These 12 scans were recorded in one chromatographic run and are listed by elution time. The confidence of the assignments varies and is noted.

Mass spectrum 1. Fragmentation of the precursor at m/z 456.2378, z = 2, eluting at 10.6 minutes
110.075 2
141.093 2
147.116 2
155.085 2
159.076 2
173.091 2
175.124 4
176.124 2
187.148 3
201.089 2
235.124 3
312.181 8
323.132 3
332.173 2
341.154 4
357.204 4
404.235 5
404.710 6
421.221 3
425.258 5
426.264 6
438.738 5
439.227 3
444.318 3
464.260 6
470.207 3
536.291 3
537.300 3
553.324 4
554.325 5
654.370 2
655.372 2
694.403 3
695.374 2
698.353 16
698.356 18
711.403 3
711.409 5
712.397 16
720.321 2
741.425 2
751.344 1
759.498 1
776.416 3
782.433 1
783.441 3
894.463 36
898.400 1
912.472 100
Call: EAGTQLHR
ID confidence: 90%
Mass error: -1.1 ppm
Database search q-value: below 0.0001
Fragment annotation: 312.181 -> y2; 425.258 -> y3; 341.154 -> b4-18; 553.324 -> y4; 711.403 -> y6; 536.291 -> y4-17; 110.075 -> immonium H; 201.089 -> b2; 654.370 -> y5; 173.091 -> a2; 782.433 -> y7

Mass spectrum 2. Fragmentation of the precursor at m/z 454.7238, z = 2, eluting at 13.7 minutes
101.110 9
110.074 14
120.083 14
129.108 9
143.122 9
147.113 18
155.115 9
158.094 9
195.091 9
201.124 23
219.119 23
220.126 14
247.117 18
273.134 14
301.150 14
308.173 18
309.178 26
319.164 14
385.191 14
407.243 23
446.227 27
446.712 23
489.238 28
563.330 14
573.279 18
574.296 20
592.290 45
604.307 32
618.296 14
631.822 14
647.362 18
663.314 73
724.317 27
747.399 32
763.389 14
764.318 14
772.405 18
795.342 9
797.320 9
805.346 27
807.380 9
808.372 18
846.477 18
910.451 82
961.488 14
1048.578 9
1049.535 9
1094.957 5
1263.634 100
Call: not identified

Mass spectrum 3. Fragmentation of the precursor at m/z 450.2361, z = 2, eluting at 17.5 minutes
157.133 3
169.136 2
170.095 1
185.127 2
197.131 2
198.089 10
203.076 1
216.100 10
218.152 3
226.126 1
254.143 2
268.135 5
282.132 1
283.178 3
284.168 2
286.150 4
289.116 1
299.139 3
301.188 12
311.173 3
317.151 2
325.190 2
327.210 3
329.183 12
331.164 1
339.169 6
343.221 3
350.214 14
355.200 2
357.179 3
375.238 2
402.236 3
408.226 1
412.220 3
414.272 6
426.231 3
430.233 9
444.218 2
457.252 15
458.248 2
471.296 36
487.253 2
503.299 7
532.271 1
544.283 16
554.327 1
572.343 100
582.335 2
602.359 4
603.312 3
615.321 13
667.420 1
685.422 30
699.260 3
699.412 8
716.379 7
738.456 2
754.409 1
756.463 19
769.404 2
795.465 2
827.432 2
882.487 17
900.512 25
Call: not identified

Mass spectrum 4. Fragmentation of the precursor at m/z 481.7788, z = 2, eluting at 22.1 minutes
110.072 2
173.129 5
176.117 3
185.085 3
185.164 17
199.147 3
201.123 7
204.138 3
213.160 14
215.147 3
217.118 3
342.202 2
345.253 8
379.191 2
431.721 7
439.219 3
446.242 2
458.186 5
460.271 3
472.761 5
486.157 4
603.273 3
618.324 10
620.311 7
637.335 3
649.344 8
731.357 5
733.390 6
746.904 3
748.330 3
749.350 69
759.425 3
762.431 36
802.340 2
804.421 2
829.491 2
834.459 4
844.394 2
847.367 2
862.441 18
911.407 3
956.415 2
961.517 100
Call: SIITKESGK
ID confidence: 80%
Fragment annotation: 762.431 -> y7; 649.344 -> y6; 201.123 -> b2; 173.129 -> a2; 204.138 -> y2; 759.425 -> b7

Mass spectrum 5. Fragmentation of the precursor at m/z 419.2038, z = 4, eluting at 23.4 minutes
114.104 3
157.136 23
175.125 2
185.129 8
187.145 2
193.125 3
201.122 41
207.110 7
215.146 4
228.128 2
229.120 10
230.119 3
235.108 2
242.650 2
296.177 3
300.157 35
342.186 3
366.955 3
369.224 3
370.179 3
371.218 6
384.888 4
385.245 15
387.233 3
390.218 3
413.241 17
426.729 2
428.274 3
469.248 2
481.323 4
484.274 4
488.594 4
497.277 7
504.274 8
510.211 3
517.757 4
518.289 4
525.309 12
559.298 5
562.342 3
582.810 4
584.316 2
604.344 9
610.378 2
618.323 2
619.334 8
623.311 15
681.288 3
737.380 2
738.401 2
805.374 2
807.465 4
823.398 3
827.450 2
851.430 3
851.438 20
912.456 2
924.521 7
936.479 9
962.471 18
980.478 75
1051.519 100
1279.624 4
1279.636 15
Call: unknown

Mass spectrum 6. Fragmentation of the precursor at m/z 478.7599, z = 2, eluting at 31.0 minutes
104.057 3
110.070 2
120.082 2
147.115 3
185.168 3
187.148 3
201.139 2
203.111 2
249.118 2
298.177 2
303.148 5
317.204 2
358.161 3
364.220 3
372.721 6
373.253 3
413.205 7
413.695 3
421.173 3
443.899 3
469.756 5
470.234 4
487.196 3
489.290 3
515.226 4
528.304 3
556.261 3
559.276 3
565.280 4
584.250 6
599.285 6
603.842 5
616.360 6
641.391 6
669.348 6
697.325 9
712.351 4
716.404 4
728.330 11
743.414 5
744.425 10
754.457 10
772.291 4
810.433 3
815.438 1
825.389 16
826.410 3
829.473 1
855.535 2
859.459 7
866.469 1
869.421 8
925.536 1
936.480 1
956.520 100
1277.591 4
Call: no peptide assigned

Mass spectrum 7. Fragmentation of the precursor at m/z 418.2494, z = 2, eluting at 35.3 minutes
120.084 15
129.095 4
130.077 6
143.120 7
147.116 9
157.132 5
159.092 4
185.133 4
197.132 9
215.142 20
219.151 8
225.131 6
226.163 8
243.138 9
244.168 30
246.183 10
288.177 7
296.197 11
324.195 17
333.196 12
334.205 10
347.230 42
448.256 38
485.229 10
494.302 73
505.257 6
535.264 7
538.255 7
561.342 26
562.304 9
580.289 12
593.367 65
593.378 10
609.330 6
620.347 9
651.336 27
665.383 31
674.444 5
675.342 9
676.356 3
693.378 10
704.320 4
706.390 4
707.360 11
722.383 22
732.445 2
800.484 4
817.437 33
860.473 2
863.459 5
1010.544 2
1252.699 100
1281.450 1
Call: EIVFTVK
ID confidence: 90%
Mass error: -1.0 ppm
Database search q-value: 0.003
Fragment annotation: 494.302 -> y4; 593.367 -> y5; 347.230 -> y3; 215.142 -> a2; 324.195 -> b3-18; 120.084 -> immonium F; 246.183 -> y2; 243.138 -> b2; 147.116 -> y1; 288.177 -> y5-18^2

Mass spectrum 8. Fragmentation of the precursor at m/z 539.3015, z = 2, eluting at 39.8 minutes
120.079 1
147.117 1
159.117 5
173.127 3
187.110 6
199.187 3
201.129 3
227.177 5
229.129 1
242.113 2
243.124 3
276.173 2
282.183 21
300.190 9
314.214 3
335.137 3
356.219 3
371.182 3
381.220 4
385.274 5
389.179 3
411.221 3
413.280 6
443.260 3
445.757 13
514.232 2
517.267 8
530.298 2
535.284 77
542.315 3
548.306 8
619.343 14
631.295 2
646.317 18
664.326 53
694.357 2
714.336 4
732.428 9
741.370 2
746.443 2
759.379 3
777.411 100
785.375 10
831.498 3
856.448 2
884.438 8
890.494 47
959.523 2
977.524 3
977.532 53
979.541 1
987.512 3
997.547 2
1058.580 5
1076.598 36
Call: unknown

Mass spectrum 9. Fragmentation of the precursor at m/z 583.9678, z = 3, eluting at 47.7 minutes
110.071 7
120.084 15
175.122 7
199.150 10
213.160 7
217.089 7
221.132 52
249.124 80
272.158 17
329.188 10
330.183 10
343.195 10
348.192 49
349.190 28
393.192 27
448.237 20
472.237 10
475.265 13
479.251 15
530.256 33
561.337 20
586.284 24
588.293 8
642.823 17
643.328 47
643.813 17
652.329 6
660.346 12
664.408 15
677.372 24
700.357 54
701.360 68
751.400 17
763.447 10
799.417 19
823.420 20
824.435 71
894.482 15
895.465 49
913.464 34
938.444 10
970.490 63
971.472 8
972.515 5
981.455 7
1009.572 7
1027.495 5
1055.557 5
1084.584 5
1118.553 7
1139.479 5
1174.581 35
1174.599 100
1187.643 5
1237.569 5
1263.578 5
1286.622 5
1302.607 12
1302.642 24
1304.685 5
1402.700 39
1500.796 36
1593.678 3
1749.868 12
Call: none found

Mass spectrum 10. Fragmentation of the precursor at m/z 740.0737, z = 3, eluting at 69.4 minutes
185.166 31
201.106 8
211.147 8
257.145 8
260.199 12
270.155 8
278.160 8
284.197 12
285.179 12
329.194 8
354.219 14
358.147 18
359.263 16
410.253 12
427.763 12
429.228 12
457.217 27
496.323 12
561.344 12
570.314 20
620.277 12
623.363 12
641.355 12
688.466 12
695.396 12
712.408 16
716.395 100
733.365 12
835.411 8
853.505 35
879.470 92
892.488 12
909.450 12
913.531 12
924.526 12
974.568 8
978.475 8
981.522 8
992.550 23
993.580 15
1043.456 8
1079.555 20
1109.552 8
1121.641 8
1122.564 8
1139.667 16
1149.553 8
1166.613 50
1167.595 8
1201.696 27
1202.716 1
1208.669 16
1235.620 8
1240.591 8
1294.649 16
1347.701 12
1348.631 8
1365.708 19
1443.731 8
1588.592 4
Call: LVAGSLAGAIAQSSIYPMEVLK
ID confidence: 90%
Mass error: -3.9 ppm
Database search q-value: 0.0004
Fragment annotation: 716.395 -> y6; 879.470 -> y7; 1166.613 -> y10; 853.505 -> b10; 185.166 -> a2; 992.550 -> y8; 1365.708 -> y12; 1294.649 -> y11; 359.263 -> y3; 1208.669 -> b14-18; 284.197 -> b3; 1347.701 -> y12-18; 260.199 -> y2; 1121.641 -> b13-18

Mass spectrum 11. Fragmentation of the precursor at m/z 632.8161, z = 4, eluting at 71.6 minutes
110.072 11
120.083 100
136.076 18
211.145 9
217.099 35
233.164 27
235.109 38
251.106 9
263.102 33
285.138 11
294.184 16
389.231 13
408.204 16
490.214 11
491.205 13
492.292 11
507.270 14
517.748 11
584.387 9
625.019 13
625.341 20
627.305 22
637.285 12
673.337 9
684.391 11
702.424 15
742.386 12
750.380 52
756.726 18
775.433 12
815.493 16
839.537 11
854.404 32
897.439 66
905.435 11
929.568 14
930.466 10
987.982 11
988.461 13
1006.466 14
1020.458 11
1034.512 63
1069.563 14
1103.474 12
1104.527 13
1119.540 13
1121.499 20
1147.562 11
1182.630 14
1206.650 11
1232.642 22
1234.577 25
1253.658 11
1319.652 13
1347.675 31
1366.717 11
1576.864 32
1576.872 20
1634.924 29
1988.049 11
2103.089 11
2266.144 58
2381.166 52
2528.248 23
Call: FDYDDERLLTIIHFINDNFK
ID confidence: 99%
Mass error: -1.2 ppm
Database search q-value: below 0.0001
Fragment annotation: 120.083 -> immonium F; 897.439 -> y7; 1034.512 -> y8; 2266.144 -> y18; 2381.166 -> y19; 750.380 -> y6; 235.109 -> a2; 263.102 -> b2; 2528.248 -> precursor; 136.076 -> immonium Y; 294.184 -> y2; 625.019 -> y15^3; 637.285 -> y5; 517.748 -> y8^2; 1988.049 -> y16; 2103.089 -> y17; 110.072 -> immonium H

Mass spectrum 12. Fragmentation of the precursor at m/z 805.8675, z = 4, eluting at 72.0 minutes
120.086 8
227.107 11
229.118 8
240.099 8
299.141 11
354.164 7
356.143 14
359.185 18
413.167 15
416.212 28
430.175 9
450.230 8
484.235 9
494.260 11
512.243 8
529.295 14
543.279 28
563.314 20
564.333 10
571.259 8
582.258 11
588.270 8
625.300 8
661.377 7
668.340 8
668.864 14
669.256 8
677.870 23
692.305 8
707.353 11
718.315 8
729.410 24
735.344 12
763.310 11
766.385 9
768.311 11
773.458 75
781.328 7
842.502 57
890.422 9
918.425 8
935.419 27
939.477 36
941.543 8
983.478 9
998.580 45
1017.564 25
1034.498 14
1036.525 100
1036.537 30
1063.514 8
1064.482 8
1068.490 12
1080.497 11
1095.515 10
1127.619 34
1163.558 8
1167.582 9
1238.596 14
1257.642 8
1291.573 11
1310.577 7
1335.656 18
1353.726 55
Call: NPVNYFAEVEQMAFDPSNMPPGIEPSPDK
ID confidence: 90%
Mass error: -3.7 ppm
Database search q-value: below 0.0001
Fragment annotation: 939.477 -> y9; 1036.537 -> y10; 543.279 -> y5; 935.419 -> b8; 359.185 -> y3; 1034.498 -> b9; 735.344 -> b6; 1291.573 -> b11; 707.353 -> a6; 494.260 -> internal-PPGIE; 430.175 -> internal-PSNM; 1167.582 -> y11; 718.315 -> b6-17; 1163.558 -> b10; 588.270 -> b5; 571.259 -> b5-17

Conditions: The protease used was trypsin.